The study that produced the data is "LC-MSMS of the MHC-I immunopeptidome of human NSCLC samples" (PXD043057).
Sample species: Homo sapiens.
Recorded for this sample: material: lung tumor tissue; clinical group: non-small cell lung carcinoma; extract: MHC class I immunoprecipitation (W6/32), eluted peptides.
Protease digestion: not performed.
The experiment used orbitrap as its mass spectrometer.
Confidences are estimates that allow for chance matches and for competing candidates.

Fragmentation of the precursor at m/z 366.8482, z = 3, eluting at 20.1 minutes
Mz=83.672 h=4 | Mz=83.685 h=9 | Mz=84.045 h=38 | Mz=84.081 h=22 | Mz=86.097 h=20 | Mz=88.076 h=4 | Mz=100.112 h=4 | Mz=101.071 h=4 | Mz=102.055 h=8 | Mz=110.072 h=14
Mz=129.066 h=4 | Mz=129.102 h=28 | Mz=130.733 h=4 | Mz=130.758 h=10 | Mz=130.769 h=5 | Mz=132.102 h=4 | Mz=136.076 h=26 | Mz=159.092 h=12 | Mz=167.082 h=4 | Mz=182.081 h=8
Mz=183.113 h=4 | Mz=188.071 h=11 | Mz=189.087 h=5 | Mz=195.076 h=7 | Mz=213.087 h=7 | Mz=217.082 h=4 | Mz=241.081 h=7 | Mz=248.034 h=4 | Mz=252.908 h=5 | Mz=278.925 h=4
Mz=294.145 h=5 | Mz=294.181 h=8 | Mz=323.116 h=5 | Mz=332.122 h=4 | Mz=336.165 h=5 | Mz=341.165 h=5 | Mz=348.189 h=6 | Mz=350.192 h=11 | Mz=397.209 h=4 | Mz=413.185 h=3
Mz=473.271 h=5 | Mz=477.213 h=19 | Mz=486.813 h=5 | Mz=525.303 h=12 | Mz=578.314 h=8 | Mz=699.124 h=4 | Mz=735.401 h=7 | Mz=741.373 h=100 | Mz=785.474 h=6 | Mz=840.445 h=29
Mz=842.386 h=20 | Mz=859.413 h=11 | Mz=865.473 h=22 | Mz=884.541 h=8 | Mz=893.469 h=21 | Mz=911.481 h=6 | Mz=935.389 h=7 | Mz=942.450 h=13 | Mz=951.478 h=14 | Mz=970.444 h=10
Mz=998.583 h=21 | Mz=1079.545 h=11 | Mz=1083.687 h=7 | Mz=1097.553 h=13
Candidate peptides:
- EEVSEKKSY, probability 99%
PTMs: none
Chemical formula: C47H75N11O19
Monoisotopic mass: 1097.5241 Da
Matched intensity: 37%
Bond coverage: 5 of 8
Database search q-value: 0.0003
Taxon: Homo sapiens
Observed mass: 1097.523 Da
Residues the ladder does not order: S4-E5, K7-S8
Fragment ions:
84.05: imm(E-H2O)
84.08: imm(K-NH3)
102.06: a1
136.08: imm(Y)
182.08: y1
241.08: b2-H2O
397.21: y3
473.27: internal-SEKK
525.30: y4
741.37: y6
840.45: y7
951.48: y8-H2O